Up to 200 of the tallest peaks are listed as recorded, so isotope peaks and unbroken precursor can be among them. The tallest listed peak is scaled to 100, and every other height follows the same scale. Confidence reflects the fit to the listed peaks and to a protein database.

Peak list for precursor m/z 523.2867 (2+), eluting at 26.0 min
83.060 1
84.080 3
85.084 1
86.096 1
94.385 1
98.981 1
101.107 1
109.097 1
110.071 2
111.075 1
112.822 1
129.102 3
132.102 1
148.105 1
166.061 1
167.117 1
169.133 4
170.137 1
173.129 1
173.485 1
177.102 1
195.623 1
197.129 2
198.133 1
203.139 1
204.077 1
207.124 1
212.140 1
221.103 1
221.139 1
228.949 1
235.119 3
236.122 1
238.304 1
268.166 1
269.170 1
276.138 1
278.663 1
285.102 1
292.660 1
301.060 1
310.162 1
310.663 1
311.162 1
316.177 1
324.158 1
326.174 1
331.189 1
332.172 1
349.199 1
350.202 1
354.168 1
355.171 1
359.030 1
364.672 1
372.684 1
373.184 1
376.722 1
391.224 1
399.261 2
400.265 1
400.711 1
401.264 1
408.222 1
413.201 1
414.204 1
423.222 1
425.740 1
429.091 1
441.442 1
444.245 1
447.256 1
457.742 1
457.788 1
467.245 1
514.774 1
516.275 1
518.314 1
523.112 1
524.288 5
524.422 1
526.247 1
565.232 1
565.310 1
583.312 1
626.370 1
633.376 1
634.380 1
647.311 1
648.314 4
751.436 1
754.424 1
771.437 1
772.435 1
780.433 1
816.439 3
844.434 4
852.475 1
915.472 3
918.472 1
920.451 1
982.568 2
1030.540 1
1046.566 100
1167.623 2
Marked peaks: 84.080 = immonium K-NH3, 85.084 = immonium K-NH3 M+1, 86.096 = immonium L/I, 101.107 = a1, 110.071 = immonium H, 111.075 = immonium H M+1, 132.102 = y1, 203.139 = y2, 212.140 = b2-CH4SO, 276.138 = b2, 324.158 = b5^2, 349.199 = b3-CH4SO, 372.684 = b6^2, 399.261 = y4, 400.265 = y4 M+1, 401.264 = y4 M+2, 413.201 = b3, 457.742 = b8^2, 514.774 = prec-NH3^2, 583.312 = b5-CH4SO, 633.376 = y6, 647.311 = b5
Assignment: KM[Oxidation]HPHPVAL (60%)
Neutral mass: 1044.559 Da

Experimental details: The sample under study is from Homo sapiens. The spectra come from peptides that were not subjected to protease digestion. Note that the instrument was Orbitrap Fusion.